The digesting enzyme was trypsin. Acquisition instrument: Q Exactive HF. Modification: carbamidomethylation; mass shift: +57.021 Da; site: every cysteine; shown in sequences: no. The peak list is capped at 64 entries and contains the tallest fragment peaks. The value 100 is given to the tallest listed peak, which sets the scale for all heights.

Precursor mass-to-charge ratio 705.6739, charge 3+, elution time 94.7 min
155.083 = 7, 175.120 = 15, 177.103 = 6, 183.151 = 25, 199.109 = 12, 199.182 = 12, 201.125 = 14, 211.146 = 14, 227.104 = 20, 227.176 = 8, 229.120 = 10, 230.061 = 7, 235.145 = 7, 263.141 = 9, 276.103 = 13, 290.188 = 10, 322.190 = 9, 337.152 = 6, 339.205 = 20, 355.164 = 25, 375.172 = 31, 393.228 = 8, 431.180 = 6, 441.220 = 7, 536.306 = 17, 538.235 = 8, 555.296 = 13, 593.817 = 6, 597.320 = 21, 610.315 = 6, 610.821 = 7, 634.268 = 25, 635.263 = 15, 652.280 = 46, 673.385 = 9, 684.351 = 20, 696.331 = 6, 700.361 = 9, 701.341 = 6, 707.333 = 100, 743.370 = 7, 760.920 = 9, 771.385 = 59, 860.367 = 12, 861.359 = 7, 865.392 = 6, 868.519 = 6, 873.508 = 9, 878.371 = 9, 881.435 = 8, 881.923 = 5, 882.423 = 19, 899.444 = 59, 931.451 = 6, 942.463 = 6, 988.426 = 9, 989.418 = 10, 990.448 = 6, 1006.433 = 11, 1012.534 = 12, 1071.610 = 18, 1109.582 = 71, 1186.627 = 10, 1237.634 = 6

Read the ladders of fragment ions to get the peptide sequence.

The precursor m/z of 705.6739 at charge 3+ translates to a neutral mass of 2114.000 Da.

Series: y; read from: C-terminus; start: water plus a proton (19.018):
y1 175.120: +156.102 = R
y2 322.190: +147.070 = F
y3 393.228: +71.038 = A
y5 597.320: +204.092 = possibly F + G
y6 684.351: +87.031 = S
y7 771.385: +87.034 = S
y8 899.444: +128.059 = Q
y9 1012.534: +113.090 = L/I
y10 1109.582: +97.048 = P
y11 1237.634: +128.052 = Q
The whole peptide (MH+) lies 877.37 above the last y ion, matching unidentified residues

Start at 1.007 (a proton) and follow the b series from the N-terminus:
b2 276.103: +275.096 = possibly M(+15.99) + Q
b3 375.172: +99.069 = V
b4 538.235: +163.063 = Y
b5 652.280: +114.045 = N
b7 878.371: +226.091 = possibly E + P
b8 1006.433: +128.062 = Q

The steps fix <gap 275.096>VYN<gap 226.091>QPLQSS<gap 204.092>AFR, where a mass stands for residues that they leave open. Read L as L or I.

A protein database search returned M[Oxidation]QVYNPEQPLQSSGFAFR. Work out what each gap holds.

275.096 Da is M[Oxidation]Q, whose residues add up to 275.094.
226.091 Da is PE, whose residues add up to 226.095.
204.092 Da is GF, whose residues add up to 204.090.
Its calculated mass is 2113.989 Da, and the precursor gives 2114.000.

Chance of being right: 0.99
Identified fragments: 175.120 is y_1, 322.190 is y_2, 393.228 is y_3, 597.320 is y_5, 684.351 is y_6, 771.385 is y_7, 899.444 is y_8, 1012.534 is y_9, 1109.582 is y_10, 555.296 is y_10++, 1237.634 is y_11, 276.103 is b_2, 375.172 is b_3, 538.235 is b_4, 652.280 is b_5, 878.371 is b_7, 1006.433 is b_8, 881.435 is y_8-H2O, 882.423 is y_8-NH3, 441.220 is y_8-H2O++, 610.315 is y_11-H2O++, 634.268 is b_5-H2O, 860.367 is b_7-H2O, 861.359 is b_7-NH3, 988.426 is b_8-H2O, 989.418 is b_8-NH3, 183.151 is int. PL-CO, 199.109 is int. PE-CO, 211.146 is int. PL, 227.104 is int. PE, 235.145 is int. VY-CO, 263.141 is int. VY, 337.152 is int. PEQ-H2O, 339.205 is int. QPL, 355.164 is int. PEQ, 610.821 is y_11-H2O++ M+1